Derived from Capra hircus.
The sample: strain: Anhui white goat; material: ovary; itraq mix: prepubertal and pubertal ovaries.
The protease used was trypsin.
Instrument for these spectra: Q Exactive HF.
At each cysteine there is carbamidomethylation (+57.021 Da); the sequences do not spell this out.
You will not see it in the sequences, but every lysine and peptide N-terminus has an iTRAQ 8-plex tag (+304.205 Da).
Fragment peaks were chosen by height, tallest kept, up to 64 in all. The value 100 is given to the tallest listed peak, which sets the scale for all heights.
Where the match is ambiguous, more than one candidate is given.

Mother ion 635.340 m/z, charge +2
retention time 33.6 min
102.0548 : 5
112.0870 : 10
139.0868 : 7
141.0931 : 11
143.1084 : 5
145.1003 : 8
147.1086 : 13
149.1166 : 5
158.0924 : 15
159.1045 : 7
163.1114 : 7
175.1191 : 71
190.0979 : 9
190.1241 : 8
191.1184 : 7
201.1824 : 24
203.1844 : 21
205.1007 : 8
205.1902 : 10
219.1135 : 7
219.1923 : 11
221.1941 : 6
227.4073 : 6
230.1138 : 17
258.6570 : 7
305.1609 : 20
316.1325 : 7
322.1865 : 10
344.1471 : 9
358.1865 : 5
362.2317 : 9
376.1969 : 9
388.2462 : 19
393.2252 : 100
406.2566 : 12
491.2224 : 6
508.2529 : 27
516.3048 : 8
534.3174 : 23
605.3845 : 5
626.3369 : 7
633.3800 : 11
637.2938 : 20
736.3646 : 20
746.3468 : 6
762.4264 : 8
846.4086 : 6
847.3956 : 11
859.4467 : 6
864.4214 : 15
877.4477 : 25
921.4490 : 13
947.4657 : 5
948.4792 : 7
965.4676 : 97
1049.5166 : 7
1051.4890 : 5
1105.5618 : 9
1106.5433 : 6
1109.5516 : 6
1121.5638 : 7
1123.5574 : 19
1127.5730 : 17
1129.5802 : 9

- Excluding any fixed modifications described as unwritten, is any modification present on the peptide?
  Nope.

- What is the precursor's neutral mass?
  First m/z − 1.00728, then × 2: 1268.665 Da.

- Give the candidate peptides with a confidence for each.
  TQVEDAFR, probability 99%

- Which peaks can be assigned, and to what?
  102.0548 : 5 [imm E]
112.0870 : 10 [imm R-NH3]
139.0868 : 7 [unassigned]
141.0931 : 11 [unassigned]
143.1084 : 5 [unassigned]
145.1003 : 8 [unassigned]
147.1086 : 13 [unassigned]
149.1166 : 5 [unassigned]
158.0924 : 15 [y1-NH3]
159.1045 : 7 [unassigned]
163.1114 : 7 [unassigned]
175.1191 : 71 [y1]
190.0979 : 9 [unassigned]
190.1241 : 8 [unassigned]
191.1184 : 7 [internal AF-CO]
201.1824 : 24 [unassigned]
203.1844 : 21 [unassigned]
205.1007 : 8 [unassigned]
205.1902 : 10 [unassigned]
219.1135 : 7 [internal AF]
219.1923 : 11 [unassigned]
221.1941 : 6 [unassigned]
227.4073 : 6 [unassigned]
230.1138 : 17 [unassigned]
258.6570 : 7 [unassigned]
305.1609 : 20 [y2-NH3]
316.1325 : 7 [unassigned]
322.1865 : 10 [y2]
344.1471 : 9 [internal VED]
358.1865 : 5 [unassigned]
362.2317 : 9 [unassigned]
376.1969 : 9 [y3-NH3]
388.2462 : 19 [unassigned]
393.2252 : 100 [y3]
406.2566 : 12 [b1]
491.2224 : 6 [y4-NH3]
508.2529 : 27 [y4]
516.3048 : 8 [b2-H2O]
534.3174 : 23 [b2]
605.3845 : 5 [a3]
626.3369 : 7 [parent-H2O++]
633.3800 : 11 [b3]
637.2938 : 20 [y5]
736.3646 : 20 [y6]
746.3468 : 6 [unassigned]
762.4264 : 8 [b4]
846.4086 : 6 [y7-H2O]
847.3956 : 11 [y7-NH3]
859.4467 : 6 [b5-H2O]
864.4214 : 15 [y7]
877.4477 : 25 [b5]
921.4490 : 13 [unassigned]
947.4657 : 5 [unassigned]
948.4792 : 7 [b6]
965.4676 : 97 [unassigned]
1049.5166 : 7 [unassigned]
1051.4890 : 5 [unassigned]
1105.5618 : 9 [unassigned]
1106.5433 : 6 [unassigned]
1109.5516 : 6 [unassigned]
1121.5638 : 7 [unassigned]
1123.5574 : 19 [unassigned]
1127.5730 : 17 [unassigned]
1129.5802 : 9 [unassigned]

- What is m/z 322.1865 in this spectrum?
  You are looking at y2 at m/z 322.1865, which corresponds to the last 2 residues (FR), charge 1+.

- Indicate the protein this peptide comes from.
  Fatty acid synthase (A0A8C2RSK8), residues 2114 to 2121; it is shared, with other genes numbering 3.